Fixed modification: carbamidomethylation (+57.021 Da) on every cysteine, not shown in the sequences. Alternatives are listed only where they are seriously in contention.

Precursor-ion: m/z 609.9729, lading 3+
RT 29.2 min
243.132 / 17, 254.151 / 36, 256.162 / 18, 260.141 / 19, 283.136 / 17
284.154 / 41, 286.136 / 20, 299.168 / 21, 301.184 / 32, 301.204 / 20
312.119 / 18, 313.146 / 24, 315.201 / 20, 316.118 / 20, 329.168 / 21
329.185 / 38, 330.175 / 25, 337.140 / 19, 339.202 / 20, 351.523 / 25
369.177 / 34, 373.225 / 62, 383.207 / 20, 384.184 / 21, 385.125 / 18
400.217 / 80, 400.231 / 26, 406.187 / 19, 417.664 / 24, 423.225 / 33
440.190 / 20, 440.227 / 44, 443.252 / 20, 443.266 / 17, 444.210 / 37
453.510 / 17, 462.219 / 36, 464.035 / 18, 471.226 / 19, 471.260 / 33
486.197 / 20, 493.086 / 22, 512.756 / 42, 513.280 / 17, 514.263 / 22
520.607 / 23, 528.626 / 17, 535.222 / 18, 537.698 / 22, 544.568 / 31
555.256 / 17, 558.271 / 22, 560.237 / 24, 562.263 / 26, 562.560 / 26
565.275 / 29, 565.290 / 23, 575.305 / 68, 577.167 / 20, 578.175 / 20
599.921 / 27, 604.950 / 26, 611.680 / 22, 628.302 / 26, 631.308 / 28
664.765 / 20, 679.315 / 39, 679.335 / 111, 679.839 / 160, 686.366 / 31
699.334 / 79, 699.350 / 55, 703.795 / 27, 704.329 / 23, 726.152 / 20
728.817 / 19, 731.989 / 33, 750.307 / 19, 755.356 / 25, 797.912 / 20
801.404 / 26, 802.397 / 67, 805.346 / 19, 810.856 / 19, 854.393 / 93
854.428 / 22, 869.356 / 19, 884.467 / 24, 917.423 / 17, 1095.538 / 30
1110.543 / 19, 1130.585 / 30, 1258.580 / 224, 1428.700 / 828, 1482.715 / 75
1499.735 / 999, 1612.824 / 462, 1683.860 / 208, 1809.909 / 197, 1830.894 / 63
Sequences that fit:
#1 GSALAAVEGRDPQ[+0.9840]IGEEK - 0.98
Chemical formula: C76H126N22O30 | Monoisotopic mass: 1826.9010 Da | Mass error: -2.3 ppm | Share of listed intensity explained: 60% | Protein: Elongation factor Tu (tufA, Q99QM0) | Position in protein: 173-190 | Organism: Caulobacter vibrioides | Measured neutral mass: 1826.897 Da | Order taken from the database: G1-S2, G9-D11, P12-Q13, G15-K18
Peak identities:
- internal-Q[+0.9840]I, 243.132
- b4, 329.185
- b5, 400.217
- a6, 443.266
- y4-H2O, 444.210
- y4, 462.219
- b6, 471.260
- b11²⁺, 514.263
- y5-NH3, 558.271
- y10²⁺, 565.275
- y5, 575.305
- y12²⁺, 679.335
- y12²⁺ 13C, 679.839
- y15-H2O²⁺, 797.912
- y7, 801.404
- y11, 1258.580
- y13, 1428.700
- y14-NH3, 1482.715
- y14, 1499.735
- y15, 1612.824
- y16, 1683.860

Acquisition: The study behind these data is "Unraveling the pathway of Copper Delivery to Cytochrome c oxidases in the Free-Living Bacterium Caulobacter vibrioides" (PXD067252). Source organism: Caulobacter vibrioides NA1000. Experimental condition: strain: NA1000; material: whole cells. The digest was prepared with trypsin. The data come from timsTOF Pro.